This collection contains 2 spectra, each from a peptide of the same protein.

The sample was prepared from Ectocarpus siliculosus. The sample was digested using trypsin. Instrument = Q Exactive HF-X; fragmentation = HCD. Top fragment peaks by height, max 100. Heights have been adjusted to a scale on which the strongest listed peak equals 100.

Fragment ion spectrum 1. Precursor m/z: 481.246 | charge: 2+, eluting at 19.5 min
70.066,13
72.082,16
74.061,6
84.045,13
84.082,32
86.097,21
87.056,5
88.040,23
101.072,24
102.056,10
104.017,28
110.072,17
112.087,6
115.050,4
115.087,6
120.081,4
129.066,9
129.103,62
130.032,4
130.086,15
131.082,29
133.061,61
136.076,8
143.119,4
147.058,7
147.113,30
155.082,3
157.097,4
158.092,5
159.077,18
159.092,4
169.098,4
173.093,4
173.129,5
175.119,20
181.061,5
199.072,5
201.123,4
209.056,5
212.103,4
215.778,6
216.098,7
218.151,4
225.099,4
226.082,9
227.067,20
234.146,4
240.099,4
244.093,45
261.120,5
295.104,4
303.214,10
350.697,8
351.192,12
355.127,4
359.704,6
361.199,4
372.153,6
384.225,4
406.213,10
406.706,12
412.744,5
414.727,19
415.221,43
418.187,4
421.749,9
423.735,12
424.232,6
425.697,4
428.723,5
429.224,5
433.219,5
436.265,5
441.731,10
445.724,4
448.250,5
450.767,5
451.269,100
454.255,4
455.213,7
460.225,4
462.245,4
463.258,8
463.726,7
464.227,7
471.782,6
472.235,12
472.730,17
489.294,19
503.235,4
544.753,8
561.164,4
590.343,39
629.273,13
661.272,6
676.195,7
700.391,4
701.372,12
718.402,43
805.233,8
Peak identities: y1 +K (147.113), y2 +R (303.214), y3 +W (489.294), y4 +T (590.343), y5 +Q (718.402), y5++ (359.704), y6++ +Q (423.735), b2 +DQ (244.093), b3 +Q (372.153), y1-H2O (129.103), y1-NH3 (130.086), y5-H2O (700.391), y5-NH3 (701.372), y5-H2O++ (350.697), y5-NH3++ (351.192), y6-H2O++ (414.727), y6-NH3++ (415.221), b2-H2O (226.082), b2-NH3 (227.067), b3-NH3 (355.127), a1 (88.040), a2 (216.098), prec-NH3++ (472.730), immonium T (74.061), immonium Q-NH3 (84.045), immonium K-NH3 (84.082), immonium Q (101.072), immonium R-NH3 (112.087), immonium W (159.092)
Shortlist: {"DQQTWRK": 0.99}

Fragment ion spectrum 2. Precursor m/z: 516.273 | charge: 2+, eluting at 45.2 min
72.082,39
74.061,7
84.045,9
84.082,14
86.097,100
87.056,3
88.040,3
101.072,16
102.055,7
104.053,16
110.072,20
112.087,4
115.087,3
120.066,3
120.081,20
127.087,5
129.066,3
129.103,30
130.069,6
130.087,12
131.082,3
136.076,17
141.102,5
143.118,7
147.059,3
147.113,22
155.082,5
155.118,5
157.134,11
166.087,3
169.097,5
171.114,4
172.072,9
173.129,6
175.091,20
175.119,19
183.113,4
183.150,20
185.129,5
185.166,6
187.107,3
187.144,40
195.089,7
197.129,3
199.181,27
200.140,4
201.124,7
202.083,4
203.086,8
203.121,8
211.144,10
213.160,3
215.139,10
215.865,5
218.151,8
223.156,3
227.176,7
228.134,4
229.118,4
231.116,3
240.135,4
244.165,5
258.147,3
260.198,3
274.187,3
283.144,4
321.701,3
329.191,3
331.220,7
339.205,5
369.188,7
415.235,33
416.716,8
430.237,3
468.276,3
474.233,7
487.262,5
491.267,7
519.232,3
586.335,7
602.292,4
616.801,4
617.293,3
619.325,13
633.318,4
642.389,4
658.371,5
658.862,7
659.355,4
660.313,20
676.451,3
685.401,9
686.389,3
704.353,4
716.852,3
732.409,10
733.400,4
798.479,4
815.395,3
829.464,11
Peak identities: y1 +K (147.113), y2 +L (260.198), y4 +AC(cam) (491.267), y5 +Q (619.325), y6 +L (732.409), y7 +P (829.464), y7++ (415.235), b2 +MA (203.086), y1-H2O (129.103), y1-NH3 (130.087), a2 (175.091), PLQ internal (339.205), immonium Q-NH3 (84.045), immonium K-NH3 (84.082), immonium L/I (86.097), immonium Q (101.072), immonium M (104.053)
Shortlist: {"MAPLQAC(cam)LK": 0.99}
Probable co-eluting peptide: TLQNGVHIVVGTPGR, charge 3, m/z 516.63; its peaks: y1 (175.119), b2 (215.139), y3 (329.191), y5 (487.262), y6 (586.335), y7 (685.401)

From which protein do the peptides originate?
C-CAP/cofactor C-like domain-containing protein (Esi_0124_0040, D7FIY2).

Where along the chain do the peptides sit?
MAPLQACLK (80-88), DQQTWRK (243-249).

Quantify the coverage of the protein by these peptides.
4%, that is 16 of 443 residues.